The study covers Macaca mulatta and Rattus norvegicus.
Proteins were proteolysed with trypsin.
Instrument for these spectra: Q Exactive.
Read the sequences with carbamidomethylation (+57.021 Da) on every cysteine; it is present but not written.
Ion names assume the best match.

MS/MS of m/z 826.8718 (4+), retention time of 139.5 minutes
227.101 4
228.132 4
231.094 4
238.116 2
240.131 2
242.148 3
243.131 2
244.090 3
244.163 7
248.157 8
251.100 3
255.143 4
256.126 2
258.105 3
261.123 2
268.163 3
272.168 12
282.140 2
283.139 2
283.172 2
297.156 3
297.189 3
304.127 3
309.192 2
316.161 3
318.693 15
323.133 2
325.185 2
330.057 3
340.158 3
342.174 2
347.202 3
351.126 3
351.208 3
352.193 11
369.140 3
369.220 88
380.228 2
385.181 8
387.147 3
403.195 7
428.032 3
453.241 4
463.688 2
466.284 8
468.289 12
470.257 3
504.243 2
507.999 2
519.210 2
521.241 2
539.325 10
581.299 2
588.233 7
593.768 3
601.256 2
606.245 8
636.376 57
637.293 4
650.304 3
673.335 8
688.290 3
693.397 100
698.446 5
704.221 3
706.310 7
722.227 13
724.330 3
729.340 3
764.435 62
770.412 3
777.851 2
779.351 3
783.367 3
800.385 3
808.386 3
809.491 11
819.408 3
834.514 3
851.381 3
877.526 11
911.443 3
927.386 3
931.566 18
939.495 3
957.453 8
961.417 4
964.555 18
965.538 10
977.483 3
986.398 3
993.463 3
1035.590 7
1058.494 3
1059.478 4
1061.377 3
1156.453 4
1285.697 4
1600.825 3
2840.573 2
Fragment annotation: internal NL (228.132) | b2 (231.094) | internal LQ (242.148) | internal SY (251.100) | y2-NH3 (255.143) | internal PAV (268.163) | y2 (272.168) | internal AGPA (297.156) | internal PAF (316.161) | y6++ (318.693) | internal GPAV (325.185) | internal PQN (340.158) | y7++ (347.202) | y3-H2O (351.208) | y3-NH3 (352.193) | y3 (369.220) | b4-H3PO4 (387.147) | internal PAFS (403.195) | internal PQNL (453.241) | y4 (468.289) | y5 (539.325) | internal PQNLQ (581.299) | y6 (636.376) | internal PAFSYA (637.293) | y7 (693.397) | b7-H3PO4 (722.227) | y8 (764.435) | y9 (877.526) | y10 (964.555) | y11 (1035.590) | b10-H3PO4 (1061.377) | y16 (1600.825)
Plausible peptides:
#1 ETSS[Phospho]PAS[Phospho]PQNLQSDTPAFSYASLAGPAVPPR picked at isotope +1 - low
#2 ETS[Phospho]SPAS[Phospho]PQNLQSDTPAFSYASLAGPAVPPR picked at isotope +1 - very low
#3 ETSS[Phospho]PASPQNLQSDT[Phospho]PAFSYASLAGPAVPPR picked at isotope +1 - very low
#4 ETSS[Phospho]PASPQNLQS[Phospho]DTPAFSYASLAGPAVPPR picked at isotope +1 - very low
Same sequence; the site is what is uncertain.